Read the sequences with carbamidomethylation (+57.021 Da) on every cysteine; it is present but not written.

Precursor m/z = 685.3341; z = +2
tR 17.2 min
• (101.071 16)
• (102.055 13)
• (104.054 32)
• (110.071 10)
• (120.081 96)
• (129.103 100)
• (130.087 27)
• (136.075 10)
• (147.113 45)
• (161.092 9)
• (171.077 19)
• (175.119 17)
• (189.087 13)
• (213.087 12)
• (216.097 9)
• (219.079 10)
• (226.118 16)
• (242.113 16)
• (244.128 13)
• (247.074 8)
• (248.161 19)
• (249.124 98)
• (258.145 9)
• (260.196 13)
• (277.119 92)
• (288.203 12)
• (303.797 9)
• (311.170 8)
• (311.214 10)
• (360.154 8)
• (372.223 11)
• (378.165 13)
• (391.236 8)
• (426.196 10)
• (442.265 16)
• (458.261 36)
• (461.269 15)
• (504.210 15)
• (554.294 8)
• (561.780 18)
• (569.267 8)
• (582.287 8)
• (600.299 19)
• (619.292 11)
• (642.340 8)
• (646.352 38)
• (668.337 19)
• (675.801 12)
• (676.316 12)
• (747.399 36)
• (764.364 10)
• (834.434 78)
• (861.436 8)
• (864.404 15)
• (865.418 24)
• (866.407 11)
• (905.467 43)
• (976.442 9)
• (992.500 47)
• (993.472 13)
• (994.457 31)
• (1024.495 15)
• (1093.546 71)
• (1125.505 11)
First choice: FETSASTGQNVTK
Certainty: 0.99
Chemical formula: C57H92N16O23 | Calculated mass: 1368.6521 Da | Cleavages seen: 9 of 12 | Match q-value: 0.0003 | Protein: small monomeric GTPase (LOC116290993, A0A6P8HC22) | Measured neutral mass: 1368.654 Da | Cleavage: one end was not made by the enzyme | Residues the ladder does not order: F1-E2, G8-Q9, N10-V11
Assignments: Q immonium = 101.071, E immonium = 102.055, F immonium = 120.081, y1-H2O = 129.103, y1-NH3 = 130.087, y1 = 147.113, int. TS-CO = 161.092, int. TS-H2O = 171.077, int. TS = 189.087, y2 = 248.161, a2 = 249.124, b2 = 277.119, b3-H2O = 360.154, b3 = 378.165, y4 = 461.269, y6 = 646.352, y7 = 747.399, y8 = 834.434, y9 = 905.467, y10 = 992.500, y11 = 1093.546

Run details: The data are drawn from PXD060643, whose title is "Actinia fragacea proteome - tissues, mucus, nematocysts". The sample material stems from Actinia fragacea. Sample details: extract: SDT buffer protein extract, trypsin digest. Proteins were subjected to digestion with trypsin. Mass spectrometer: Q Exactive HF. Fragmentation method: HCD.